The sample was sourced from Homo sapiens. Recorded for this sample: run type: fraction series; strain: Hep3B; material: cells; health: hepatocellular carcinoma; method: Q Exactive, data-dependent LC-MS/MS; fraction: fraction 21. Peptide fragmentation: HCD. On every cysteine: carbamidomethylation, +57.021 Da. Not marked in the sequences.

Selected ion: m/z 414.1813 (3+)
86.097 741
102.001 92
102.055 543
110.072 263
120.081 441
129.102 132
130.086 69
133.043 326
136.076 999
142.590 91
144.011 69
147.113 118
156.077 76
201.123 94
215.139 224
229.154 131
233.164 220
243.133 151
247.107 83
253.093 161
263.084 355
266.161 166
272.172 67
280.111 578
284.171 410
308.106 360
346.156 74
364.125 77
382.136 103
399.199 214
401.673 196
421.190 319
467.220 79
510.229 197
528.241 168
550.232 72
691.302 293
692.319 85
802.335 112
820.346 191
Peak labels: 86.097 = imm. L/I; 102.055 = imm. E; 110.072 = imm. H; 120.081 = imm. F; 129.102 = y(1)-H2O; 130.086 = y(1)-NH3; 133.043 = a(1); 136.076 = imm. Y; 142.590 = y(2)++; 147.113 = y(1); 215.139 = int(LE-CO); 243.133 = int(LE); 253.093 = int(DH); 266.161 = y(2)-H2O; 280.111 = a(2); 284.171 = y(2); 308.106 = b(2); 346.156 = y(5)++; 364.125 = int(EDH-H2O); 382.136 = int(EDH); 399.199 = y(3); 401.673 = y(6)-H2O++; 421.190 = b(3); 467.220 = y(7)++; 510.229 = y(4)-H2O; 528.241 = y(4); 550.232 = b(4); 691.302 = y(5); 802.335 = y(6)-H2O; 820.346 = y(6)
Candidate peptides:
#1 CFLEYEDHK [99%]
Mods: only the fixed ones
Chemical formula: C55H77N13O18S
Calculated monoisotopic mass: 1239.5230 Da
Precursor mass error: -0.8 ppm
Share of listed intensity explained: 86%
Bond coverage: 7 of 8
Order not fixed by the main ion series: C1-F2